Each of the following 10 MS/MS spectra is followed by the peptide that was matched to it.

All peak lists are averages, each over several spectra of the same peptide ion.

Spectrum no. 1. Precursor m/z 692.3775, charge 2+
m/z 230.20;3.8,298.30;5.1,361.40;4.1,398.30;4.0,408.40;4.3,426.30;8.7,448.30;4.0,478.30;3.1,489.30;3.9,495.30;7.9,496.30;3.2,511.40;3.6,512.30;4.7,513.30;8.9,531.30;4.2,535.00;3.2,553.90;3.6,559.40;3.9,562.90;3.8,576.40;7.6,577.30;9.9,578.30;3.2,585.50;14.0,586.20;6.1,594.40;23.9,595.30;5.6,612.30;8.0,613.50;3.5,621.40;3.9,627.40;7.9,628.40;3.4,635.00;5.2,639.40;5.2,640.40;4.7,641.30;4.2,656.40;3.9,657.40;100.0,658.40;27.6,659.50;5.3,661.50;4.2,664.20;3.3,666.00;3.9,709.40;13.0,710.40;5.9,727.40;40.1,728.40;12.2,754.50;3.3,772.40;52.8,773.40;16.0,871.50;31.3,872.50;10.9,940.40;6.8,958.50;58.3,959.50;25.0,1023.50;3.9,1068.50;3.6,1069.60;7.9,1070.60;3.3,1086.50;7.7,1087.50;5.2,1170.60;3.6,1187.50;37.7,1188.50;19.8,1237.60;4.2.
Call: PVTQSVDPAQTLK
Estimated probability: 99%
Peak assignments: 298.30: b3; 398.30: a4; 426.30: b4; 489.30: y4; 495.30: b5-H2O; 513.30: b5; 585.50: y11-H2O++; 594.40: y11++ or b6-H2O; 612.30: b6; 639.40: y6-H2O; 657.40: y6; 658.40: y6 M+1; 709.40: b7-H2O; 727.40: b7; 728.40: b7 M+1; 754.50: y7-H2O; 772.40: y7; 773.40: y7 M+1; 871.50: y8; 872.50: y8 M+1; 958.50: y9; 959.50: y9 M+1; 1023.50: b10; 1068.50: y10-H2O; 1069.60: y10-NH3; 1070.60: y10-NH3 M+1; 1086.50: y10; 1087.50: y10 M+1; 1170.60: y11-NH3; 1187.50: y11; 1188.50: y11 M+1; 1237.60: b12

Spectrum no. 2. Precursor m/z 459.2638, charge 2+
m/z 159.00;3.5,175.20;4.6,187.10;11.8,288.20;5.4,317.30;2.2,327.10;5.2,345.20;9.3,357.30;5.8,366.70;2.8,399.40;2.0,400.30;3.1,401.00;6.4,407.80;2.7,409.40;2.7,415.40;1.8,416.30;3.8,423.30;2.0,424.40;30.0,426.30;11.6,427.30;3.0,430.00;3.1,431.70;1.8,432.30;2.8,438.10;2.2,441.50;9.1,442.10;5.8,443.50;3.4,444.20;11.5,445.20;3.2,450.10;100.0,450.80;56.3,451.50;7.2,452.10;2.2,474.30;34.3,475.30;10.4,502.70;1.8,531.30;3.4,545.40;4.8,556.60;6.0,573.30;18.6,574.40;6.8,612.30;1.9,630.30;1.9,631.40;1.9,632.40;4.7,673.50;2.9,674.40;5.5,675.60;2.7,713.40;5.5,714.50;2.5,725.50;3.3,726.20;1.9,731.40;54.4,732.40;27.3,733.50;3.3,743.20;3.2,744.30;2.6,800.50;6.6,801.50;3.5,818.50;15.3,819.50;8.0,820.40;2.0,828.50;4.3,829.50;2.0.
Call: VSGTVWIR
Estimated probability: 99%
Peak assignments: 175.20: y1; 187.10: b2; 288.20: y2; 327.10: b4-H2O; 345.20: b4; 426.30: b5-H2O; 427.30: b5-H2O M+1; 444.20: b5; 445.20: b5 M+1; 450.10: prec-H2O++; 474.30: y3; 475.30: y3 M+1; 573.30: y4; 574.40: y4 M+1; 612.30: b6-H2O; 630.30: b6; 674.40: y5; 675.60: y5 M+1; 713.40: y6-H2O; 714.50: y6-H2O M+1; 731.40: y6; 732.40: y6 M+1; 800.50: y7-H2O; 818.50: y7; 819.50: y7 M+1

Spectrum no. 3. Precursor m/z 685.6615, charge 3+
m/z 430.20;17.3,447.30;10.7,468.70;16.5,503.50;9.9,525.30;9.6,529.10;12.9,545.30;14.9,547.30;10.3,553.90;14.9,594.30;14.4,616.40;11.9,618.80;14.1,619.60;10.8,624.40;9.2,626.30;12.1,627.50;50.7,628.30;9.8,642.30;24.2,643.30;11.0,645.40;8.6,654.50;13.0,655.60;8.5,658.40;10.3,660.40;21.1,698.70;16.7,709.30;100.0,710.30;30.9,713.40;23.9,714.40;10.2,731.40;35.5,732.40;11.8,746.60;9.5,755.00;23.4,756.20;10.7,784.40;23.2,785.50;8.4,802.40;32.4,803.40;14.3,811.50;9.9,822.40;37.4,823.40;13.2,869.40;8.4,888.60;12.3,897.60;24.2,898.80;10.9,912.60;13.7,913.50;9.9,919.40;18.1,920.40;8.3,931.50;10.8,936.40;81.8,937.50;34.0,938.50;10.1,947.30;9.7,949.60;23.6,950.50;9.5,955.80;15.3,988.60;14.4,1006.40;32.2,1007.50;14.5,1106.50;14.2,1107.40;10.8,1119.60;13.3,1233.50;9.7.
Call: SGSSDLLAAFGINLDM[+15.9949]NADK
Estimated probability: 99%
Peak assignments: 430.20: y4-NH3; 447.30: y4; 468.70: y8++; 525.30: y9++; 547.30: b6; 553.90: y10++; 594.30: y5; 627.50: y11++; 642.30: b7-H2O; 643.30: b7-H2O M+1; 660.40: b7; 698.70: y13++; 709.30: y6; 710.30: y6 M+1; 713.40: b8-H2O; 714.40: b8-H2O M+1; 731.40: b8 or b15++; 755.00: y14++; 784.40: b9-H2O; 785.50: b9-H2O M+1; 802.40: b9; 803.40: b9 M+1; 811.50: y15++; 822.40: y7; 823.40: y7 M+1; 888.60: b18-H2O++; 897.60: b18++; 912.60: y17++; 919.40: y8-NH3; 920.40: y8-NH3 M+1; 931.50: b10-H2O; 936.40: y8; 937.50: y8 M+1; 1006.40: b11; 1007.50: b11 M+1; 1106.50: y10; 1107.40: y10 M+1; 1119.60: b12

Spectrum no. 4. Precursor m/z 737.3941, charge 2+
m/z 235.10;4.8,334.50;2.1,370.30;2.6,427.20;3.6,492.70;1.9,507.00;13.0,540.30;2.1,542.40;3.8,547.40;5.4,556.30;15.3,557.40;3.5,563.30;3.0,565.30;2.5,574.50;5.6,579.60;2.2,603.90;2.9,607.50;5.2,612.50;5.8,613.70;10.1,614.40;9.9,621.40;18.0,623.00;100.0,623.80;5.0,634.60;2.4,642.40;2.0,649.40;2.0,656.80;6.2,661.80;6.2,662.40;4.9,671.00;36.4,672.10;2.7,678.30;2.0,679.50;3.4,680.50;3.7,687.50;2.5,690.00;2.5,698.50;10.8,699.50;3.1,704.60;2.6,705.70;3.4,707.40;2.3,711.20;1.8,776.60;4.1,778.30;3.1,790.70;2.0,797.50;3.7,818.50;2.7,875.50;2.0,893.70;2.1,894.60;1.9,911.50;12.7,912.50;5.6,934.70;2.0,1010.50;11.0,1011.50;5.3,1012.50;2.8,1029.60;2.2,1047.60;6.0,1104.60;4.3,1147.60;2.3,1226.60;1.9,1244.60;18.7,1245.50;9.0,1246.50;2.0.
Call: TKPHVNVGTIGHVD
Estimated probability: 99%
Peak assignments: 370.30: y3; 427.20: y4; 540.30: y5; 563.30: b5; 621.40: b12++; 623.00: y12++; 649.40: a6; 671.00: b13++; 698.50: y7; 699.50: y7 M+1; 797.50: y8; 911.50: y9; 912.50: y9 M+1; 1010.50: y10; 1011.50: y10 M+1; 1029.60: b10-H2O; 1047.60: b10; 1104.60: b11; 1147.60: y11; 1226.60: y12-H2O; 1244.60: y12; 1245.50: y12 M+1

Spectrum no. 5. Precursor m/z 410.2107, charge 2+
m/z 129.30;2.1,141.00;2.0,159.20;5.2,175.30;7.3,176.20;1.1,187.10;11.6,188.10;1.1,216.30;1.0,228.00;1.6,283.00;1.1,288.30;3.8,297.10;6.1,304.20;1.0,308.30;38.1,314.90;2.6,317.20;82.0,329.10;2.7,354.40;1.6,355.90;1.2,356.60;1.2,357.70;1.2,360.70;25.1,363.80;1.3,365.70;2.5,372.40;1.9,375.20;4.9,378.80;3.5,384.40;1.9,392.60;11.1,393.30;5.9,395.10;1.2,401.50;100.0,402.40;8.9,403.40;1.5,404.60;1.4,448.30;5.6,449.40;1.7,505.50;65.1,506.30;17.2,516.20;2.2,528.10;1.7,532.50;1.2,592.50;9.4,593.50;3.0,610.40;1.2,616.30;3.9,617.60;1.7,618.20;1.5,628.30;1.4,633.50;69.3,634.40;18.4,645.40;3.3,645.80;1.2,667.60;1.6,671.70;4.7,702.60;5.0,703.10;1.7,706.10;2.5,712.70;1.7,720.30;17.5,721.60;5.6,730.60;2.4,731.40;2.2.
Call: VSQGC[+57.0215]IR
Estimated probability: 99%
Peak assignments: 159.20: a2; 175.30: y1; 187.10: b2; 288.30: y2; 297.10: b3-H2O; 317.20: y5++; 360.70: y6++; 401.50: prec-H2O++; 448.30: y3; 449.40: y3 M+1; 505.50: y4; 616.30: y5-NH3; 633.50: y5; 634.40: y5 M+1; 645.40: b6; 720.30: y6

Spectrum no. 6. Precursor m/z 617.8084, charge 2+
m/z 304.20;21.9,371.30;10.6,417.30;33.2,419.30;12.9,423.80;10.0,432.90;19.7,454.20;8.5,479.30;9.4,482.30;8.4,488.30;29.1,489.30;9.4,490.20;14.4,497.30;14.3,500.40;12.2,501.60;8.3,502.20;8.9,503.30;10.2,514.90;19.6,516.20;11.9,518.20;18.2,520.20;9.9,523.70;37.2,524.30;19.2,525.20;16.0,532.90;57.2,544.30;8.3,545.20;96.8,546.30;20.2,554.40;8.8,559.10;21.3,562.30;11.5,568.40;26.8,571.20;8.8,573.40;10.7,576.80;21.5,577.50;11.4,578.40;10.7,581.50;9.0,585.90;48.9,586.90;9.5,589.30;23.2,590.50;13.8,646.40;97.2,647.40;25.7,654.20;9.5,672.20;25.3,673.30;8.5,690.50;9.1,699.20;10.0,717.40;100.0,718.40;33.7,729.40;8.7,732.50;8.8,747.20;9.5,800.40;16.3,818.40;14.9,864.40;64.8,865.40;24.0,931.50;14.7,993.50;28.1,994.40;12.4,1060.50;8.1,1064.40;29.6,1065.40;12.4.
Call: VAAEM[+15.9949]ATGAIER
Estimated probability: 99%
Peak assignments: 304.20: y2; 371.30: b4; 417.30: y3; 432.90: y8++; 488.30: y4; 489.30: y4 M+1; 490.20: a5; 497.30: y9++; 518.20: b5; 532.90: y10++; 545.20: y5; 546.30: y5 M+1; 568.40: y11++; 571.20: b6-H2O; 589.30: b6; 646.40: y6; 647.40: y6 M+1; 717.40: y7; 718.40: y7 M+1; 729.40: b8-H2O; 800.40: b9-H2O; 818.40: b9; 864.40: y8; 865.40: y8 M+1; 931.50: b10; 993.50: y9; 994.40: y9 M+1; 1060.50: b11; 1064.40: y10; 1065.40: y10 M+1

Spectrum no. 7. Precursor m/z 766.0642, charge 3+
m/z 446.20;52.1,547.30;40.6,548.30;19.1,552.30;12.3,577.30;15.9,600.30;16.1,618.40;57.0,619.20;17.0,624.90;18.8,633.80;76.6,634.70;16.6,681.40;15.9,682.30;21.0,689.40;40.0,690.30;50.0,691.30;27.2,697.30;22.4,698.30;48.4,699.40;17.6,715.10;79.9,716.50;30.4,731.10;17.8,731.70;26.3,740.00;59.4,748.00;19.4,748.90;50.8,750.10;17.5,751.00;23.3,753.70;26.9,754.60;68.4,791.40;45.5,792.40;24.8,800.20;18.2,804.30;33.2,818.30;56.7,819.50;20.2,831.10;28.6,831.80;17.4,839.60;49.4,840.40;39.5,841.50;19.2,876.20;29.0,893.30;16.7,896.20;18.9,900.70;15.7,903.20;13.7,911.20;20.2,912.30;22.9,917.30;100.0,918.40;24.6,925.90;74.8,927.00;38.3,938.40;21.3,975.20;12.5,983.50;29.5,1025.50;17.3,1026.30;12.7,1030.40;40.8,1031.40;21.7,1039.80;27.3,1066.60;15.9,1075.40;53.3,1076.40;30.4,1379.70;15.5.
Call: QTDANGQPVNQILVEAATDIAK
Estimated probability: 90%
Peak assignments: 446.20: y4; 547.30: y5; 548.30: y5 M+1; 577.30: b11++; 600.30: y6-H2O; 618.40: y6; 624.90: b12-H2O++; 633.80: b12++; 681.40: b13-H2O++; 689.40: y7; 690.30: b13++; 697.30: b7-H2O; 715.10: b7; 740.00: b14++; 791.40: y15++; 804.30: b15++; 818.30: y8; 831.10: b16-H2O++; 839.60: b16++; 893.30: b9-H2O; 911.20: b9; 917.30: y9; 918.40: y9 M+1; 925.90: b18++; 983.50: b19++; 1030.40: y10; 1031.40: y10 M+1; 1039.80: b20++; 1066.60: b21-H2O++; 1075.40: b21++; 1379.70: b13

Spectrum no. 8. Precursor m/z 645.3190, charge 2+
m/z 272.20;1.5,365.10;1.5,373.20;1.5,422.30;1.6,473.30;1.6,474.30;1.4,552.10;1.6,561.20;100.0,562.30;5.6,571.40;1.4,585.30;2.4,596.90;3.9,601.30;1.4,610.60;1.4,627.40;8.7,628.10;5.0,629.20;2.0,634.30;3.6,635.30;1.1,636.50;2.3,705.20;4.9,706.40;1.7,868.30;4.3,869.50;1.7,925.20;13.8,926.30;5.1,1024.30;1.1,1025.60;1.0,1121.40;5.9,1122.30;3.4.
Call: PAPVGYAC[+57.0215]TTPR
Estimated probability: 99%
Peak assignments: 272.20: y2; 373.20: y3; 561.20: y10++; 585.30: b6; 596.90: y11++; 634.30: y5; 635.30: y5 M+1; 636.50: prec-H2O++; 705.20: y6; 868.30: y7; 925.20: y8; 926.30: y8 M+1; 1121.40: y10; 1122.30: y10 M+1

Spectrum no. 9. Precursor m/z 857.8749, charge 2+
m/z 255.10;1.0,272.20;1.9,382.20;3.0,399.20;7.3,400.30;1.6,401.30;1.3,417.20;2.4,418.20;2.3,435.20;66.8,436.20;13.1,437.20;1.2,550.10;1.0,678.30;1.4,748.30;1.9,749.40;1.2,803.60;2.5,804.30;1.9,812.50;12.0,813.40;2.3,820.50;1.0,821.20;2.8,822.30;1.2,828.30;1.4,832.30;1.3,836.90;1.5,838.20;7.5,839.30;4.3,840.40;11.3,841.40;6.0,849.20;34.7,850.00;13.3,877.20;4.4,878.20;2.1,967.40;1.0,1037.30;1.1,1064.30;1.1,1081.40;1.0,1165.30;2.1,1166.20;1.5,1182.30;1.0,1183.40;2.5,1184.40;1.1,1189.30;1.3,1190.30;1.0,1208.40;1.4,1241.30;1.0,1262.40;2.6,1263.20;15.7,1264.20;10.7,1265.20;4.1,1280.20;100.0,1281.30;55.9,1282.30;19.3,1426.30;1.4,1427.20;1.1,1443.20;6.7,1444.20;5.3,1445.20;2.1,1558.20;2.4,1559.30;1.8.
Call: RAFVC[+57.0215]NEC[+57.0215]GADYPR
Estimated probability: 99%
Peak assignments: 417.20: y3-H2O; 435.20: y3; 436.20: y3 M+1; 821.20: y7-NH3; 822.30: y7-NH3 M+1; 838.20: y7; 839.30: y7 M+1; 877.20: b7; 878.20: b7 M+1; 1165.30: b10; 1166.20: b10 M+1; 1262.40: b11-H2O; 1263.20: b11-NH3; 1264.20: b11-NH3 M+1; 1280.20: b11; 1281.30: b11 M+1; 1443.20: b12; 1444.20: b12 M+1

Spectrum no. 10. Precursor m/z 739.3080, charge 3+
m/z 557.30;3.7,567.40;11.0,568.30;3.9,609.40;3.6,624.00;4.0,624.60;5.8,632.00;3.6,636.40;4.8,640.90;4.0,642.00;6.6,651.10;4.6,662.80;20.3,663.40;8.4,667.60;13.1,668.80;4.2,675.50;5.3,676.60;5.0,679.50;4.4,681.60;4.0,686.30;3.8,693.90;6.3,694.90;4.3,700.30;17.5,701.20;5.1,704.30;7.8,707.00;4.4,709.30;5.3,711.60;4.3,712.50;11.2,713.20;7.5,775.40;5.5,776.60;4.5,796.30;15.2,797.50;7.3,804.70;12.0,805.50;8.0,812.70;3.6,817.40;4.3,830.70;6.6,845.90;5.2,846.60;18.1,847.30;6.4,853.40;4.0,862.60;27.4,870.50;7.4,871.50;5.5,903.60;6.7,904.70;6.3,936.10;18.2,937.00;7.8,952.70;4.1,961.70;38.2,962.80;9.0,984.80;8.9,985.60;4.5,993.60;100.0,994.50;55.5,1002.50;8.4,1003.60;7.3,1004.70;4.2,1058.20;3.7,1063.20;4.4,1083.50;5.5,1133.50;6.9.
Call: TEDM[+15.9949]DQM[+15.9949]AEMGVAAHWAYK
Estimated probability: 90%
Could also be: TEDM[+15.9949]DQMAEM[+15.9949]GVAAHWAYK, probability 5%
Too few site-determining ions to place the modification firmly.
Peak assignments (first sequence): 567.40: y10++ or y4; 662.80: y17+++; 667.60: y12++; 704.30: y5; 712.50: b13-H2O++; 775.40: y6; 796.30: y14-NH3++ or y14-H2O++; 804.70: y14++; 846.60: y7; 862.60: y15++; 936.10: y16++; 993.60: y17++; 1002.50: y9; 1133.50: y10

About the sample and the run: Species sampled: Escherichia coli. The technique used to fragment the peptides was CID. Fragment tolerance: 0.5 m/z.